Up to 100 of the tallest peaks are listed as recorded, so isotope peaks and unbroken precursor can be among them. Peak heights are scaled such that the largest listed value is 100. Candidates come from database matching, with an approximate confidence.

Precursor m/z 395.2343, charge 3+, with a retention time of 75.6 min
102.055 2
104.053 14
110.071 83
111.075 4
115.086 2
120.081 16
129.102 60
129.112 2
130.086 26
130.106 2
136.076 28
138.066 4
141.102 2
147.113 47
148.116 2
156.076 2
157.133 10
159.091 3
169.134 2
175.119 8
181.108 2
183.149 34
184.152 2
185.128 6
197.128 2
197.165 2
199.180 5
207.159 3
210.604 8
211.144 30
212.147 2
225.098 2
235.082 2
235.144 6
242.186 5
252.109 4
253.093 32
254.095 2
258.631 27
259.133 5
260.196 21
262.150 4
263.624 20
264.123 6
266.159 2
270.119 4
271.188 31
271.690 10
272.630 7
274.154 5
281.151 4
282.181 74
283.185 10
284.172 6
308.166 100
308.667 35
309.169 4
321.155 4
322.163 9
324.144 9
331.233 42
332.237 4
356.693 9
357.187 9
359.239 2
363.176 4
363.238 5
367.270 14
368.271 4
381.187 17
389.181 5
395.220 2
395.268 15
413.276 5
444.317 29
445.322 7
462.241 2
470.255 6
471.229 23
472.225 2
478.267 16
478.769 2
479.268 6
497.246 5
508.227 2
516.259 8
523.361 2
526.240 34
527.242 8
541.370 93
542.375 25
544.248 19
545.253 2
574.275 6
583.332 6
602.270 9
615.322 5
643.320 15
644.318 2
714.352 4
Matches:
#1 HDKYVPLALK (confidence 99%)
Calculated monoisotopic mass: 1182.6761 Da
Error: +4.2 ppm
Intensity explained: 66%
Backbone bonds with an ion: 8 of 9
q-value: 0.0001
Explained peaks:
147.113 y(1)
260.196 y(2)
331.233 y(3)
444.317 y(4)
541.370 y(5)
271.188 y(5)^2
253.093 b(2)
381.187 b(3)
544.248 b(4)
272.630 b(4)^2
643.320 b(5)
322.163 b(5)^2
129.102 y(1)-H2O
130.086 y(1)-NH3
242.186 y(2)-H2O
235.082 b(2)-H2O
363.176 b(3)-H2O
526.240 b(4)-H2O
263.624 b(4)-H2O^2
225.098 a(2)
516.259 a(4)
615.322 a(5)
157.133 internal LA-CO
169.134 internal VP-CO
183.149 internal PL-CO
185.128 internal LA
197.128 internal VP
211.144 internal PL
282.181 internal PLA
110.071 imm H
136.076 imm Y
111.075 imm H iso1
130.106 y(1)-H2O iso1
148.116 y(1) iso1
184.152 internal PL-CO iso1
212.147 internal PL iso1
254.095 b(2) iso1
271.690 y(5)^2 iso1
283.185 internal PLA iso1
332.237 y(3) iso1
445.322 y(4) iso1
527.242 b(4)-H2O iso1
542.375 y(5) iso1
545.253 b(4) iso1
644.318 b(5) iso1

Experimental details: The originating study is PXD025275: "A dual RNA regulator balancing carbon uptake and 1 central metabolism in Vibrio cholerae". The sample originates from Vibrio cholerae O1 biovar El Tor str. N16961. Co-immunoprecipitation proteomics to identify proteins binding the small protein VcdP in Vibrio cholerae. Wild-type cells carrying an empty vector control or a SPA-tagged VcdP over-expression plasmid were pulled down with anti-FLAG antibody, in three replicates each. Sample conditions: material: cell lysate immunoprecipitate; genotype: wild type with empty vector control; treatment: anti-FLAG pull-down; medium: LB; time: mid-log phase. The sample was digested using trypsin. MS instrument: Q Exactive Plus | fragmentation: HCD.